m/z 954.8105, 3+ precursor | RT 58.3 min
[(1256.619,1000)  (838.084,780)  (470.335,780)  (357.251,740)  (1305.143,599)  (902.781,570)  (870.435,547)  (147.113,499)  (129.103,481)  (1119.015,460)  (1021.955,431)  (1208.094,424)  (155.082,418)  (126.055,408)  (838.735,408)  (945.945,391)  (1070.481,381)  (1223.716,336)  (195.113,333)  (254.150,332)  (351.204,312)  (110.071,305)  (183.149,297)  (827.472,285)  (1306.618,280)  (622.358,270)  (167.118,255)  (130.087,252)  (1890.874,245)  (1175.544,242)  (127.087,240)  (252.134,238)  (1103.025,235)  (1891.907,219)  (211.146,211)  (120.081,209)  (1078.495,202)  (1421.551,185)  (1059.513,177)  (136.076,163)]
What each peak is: y1 +K (147.113) | y3 +PL (357.251) | y4 +L (470.335) | y17 (1890.874) | y17²⁺ (945.945) | y20²⁺ +GGL (1059.513) | y21²⁺ +S (1103.025) | y23²⁺ +PL (1208.094) | y24²⁺ +P (1256.619) | y25²⁺ +P (1305.143) | y25³⁺ (870.435) | y26³⁺ +P (902.781) | b3 +VGP (254.150) | b4 +P (351.204) | y1-NH3 (130.087) | a2 (129.103) | int. GP-CO (127.087) | int. GP (155.082) | int. PP-CO (167.118) | int. PL-CO (183.149) | int. PP (195.113) | int. PL (211.146) | int. GPP (252.134) | immonium F (120.081)
Suggested sequence: VGPPPPLSGGLPGTDN(deam)SDEARDFDLPLK (0.70)
Measured neutral mass: 2861.410 Da

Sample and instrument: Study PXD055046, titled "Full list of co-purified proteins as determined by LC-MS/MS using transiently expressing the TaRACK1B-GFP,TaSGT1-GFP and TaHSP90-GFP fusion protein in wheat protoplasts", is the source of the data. The sample analysed here came from Triticum aestivum. The sample: material: protoplasts; genotype: transient expression of TaSGT1-GFP; treatment: bait TaSGT1-GFP; time: 16 h after transfection; extract: immunoprecipitation eluate. The protease used was trypsin. Ions fragmented via HCD.